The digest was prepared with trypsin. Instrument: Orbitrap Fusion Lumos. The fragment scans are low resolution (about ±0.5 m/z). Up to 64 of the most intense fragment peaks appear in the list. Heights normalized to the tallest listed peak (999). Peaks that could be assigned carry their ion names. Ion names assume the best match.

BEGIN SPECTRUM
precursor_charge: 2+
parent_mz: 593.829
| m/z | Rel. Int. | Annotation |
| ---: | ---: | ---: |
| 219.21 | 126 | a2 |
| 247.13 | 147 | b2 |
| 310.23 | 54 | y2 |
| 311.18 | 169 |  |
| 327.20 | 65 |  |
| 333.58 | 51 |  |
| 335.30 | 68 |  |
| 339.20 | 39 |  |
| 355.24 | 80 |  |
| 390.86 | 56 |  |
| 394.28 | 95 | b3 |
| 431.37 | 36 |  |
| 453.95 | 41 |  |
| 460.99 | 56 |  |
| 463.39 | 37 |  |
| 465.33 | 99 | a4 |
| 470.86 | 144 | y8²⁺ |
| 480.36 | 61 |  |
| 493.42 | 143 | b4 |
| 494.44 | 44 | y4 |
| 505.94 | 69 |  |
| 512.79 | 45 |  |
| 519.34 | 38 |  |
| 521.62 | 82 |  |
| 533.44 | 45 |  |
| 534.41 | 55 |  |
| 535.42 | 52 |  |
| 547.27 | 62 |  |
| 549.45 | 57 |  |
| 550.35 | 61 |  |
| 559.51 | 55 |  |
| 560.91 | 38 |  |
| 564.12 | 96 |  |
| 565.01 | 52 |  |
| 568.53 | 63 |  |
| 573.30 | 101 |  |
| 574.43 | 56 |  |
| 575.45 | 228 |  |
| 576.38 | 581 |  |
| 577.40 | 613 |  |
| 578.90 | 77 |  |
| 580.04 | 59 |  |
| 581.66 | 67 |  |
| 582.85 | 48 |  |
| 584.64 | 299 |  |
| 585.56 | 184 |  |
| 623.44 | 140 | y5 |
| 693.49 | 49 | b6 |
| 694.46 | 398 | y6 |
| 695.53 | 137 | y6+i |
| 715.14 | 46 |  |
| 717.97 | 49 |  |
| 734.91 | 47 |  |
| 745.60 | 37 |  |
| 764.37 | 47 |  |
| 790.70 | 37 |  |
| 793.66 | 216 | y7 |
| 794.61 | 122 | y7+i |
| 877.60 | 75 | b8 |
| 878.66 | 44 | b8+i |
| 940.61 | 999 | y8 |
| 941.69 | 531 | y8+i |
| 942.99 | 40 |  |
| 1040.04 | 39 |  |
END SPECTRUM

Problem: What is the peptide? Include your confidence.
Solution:
- FVFVAEALYK: 0.99

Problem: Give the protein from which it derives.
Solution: Ribulose bisphosphate carboxylase large chain (rbcL, F4YZH5), residues 218 to 227; it is shared, with other genes numbering 1.

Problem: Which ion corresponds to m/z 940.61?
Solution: m/z 940.61 is labelled y8, which refers to the last 8 residues (FVAEALYK), charge 1+.